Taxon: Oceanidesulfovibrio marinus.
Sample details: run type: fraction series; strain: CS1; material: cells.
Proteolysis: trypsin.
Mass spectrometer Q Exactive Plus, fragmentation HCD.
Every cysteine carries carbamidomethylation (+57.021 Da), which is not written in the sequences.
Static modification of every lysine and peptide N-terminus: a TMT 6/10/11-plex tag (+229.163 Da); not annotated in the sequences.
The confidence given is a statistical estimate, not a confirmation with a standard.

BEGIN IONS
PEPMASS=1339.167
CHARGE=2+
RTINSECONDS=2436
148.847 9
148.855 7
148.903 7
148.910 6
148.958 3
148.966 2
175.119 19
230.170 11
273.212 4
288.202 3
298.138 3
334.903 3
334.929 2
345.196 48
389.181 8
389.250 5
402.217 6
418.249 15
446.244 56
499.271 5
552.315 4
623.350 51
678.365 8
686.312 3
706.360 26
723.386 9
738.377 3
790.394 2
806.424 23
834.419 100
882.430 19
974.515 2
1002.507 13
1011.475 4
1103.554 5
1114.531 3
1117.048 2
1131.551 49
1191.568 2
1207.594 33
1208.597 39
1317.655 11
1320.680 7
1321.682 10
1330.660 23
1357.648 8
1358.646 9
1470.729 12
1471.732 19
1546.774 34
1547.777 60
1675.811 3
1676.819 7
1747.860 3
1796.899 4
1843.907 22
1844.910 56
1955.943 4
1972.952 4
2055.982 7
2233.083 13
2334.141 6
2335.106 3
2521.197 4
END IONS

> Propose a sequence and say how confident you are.
DTPYQPAEPEIPVEGSDAYTLR - very high, 99%

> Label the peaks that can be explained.
834.419  b5
1547.777  y14 iso1
446.244  b2
623.350  y5
1131.551  b8
345.196  b1
1208.597  y11 iso1
1546.774  y14
1207.594  y11
706.360  b4
1330.660  prec-NH3++
806.424  a5
1843.907  y17
882.430  y8
175.119  y1
1471.732  b11 iso1
418.249  a2
1002.507  b7
1470.729  b11
230.170  intact tag
1321.682  y12 iso1
1358.646  b10 iso1
1357.648  b10
389.181  int PYQ
678.365  a4
1320.680  y12
1103.554  a8
389.250  y3
552.315  y4
1011.475  y9
686.312  int PYQPAE
288.202  y2
738.377  y6
298.138  int PAE
1675.811  y15
1114.531  b8-NH3
974.515  a7

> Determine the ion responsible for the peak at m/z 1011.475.
Ion: y9. m/z: 1011.475. Corresponds to the last 9 residues (EGSDAYTLR), charge 1+.

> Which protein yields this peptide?
Anti-sigma factor antagonist (DQK91_01425, A0A6P1ZM65), residues 25 to 46.

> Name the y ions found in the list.
y1, y2, y3, y4, y5, y6, y8, y9, y11, y12, y14, y15 and y17.

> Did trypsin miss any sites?
It has none.